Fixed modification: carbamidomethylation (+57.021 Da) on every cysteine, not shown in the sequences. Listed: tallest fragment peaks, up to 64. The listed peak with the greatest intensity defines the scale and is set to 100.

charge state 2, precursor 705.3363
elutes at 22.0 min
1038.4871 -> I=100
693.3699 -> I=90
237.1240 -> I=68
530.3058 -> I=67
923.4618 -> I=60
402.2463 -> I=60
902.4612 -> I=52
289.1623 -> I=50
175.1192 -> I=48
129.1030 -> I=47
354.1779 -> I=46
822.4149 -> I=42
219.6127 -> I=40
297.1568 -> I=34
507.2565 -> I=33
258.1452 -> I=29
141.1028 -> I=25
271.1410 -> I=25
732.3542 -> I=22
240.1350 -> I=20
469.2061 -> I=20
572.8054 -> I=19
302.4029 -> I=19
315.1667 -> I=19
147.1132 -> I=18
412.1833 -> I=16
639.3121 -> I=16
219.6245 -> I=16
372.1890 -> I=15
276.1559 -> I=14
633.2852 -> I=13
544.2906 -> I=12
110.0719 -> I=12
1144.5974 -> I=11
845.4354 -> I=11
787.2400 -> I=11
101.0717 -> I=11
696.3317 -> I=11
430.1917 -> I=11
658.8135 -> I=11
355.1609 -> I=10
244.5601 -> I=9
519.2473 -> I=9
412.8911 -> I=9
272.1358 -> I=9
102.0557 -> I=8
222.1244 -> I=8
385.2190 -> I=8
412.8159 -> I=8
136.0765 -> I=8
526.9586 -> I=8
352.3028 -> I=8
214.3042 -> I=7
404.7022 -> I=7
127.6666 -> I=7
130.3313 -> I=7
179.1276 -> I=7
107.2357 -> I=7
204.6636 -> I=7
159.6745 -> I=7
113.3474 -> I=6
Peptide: EK[+114.0429]DTEYQLNR [very high, 99%]
Elemental formula: C58H92N18O23
Error: -0.2 ppm
Bonds covered: 8 of 9
Protein match: TBC domain-containing protein kinase-like protein (TBCK, Q8TEA7)
Protein positions: 432-441
Organism: Homo sapiens
Precursor neutral mass: 1408.658 Da
Order not fixed by the main ion series: E1-K2
Annotation: imm(Q) = 101.07, a1 = 102.06, imm(Y) = 136.08, y1 = 175.12, y2-NH3 = 272.14, y2 = 289.16, b2-H2O = 354.18, b2-NH3 = 355.16, b2 = 372.19, y3-NH3 = 385.22, y3 = 402.25, b3-H2O = 469.21, y4 = 530.31, y5 = 693.37, precursor-H2O(2+) = 696.33, y6 = 822.41, y7 = 923.46, y8 = 1038.49

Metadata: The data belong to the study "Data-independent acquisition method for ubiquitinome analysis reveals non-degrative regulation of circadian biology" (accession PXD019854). The sample was obtained from Homo sapiens. Experimental condition: strain: U2OS; material: cells; treatment: MG132 (proteasome inhibitor); dose: 10 µM; time: 4 h; medium: DMEM with 10% fetal bovine serum; extract: diGly (K-ε-GG) antibody enrichment; fraction: pool P2. Proteins were cut into peptides with trypsin. Recorded with HCD fragmentation (instrument: Q Exactive).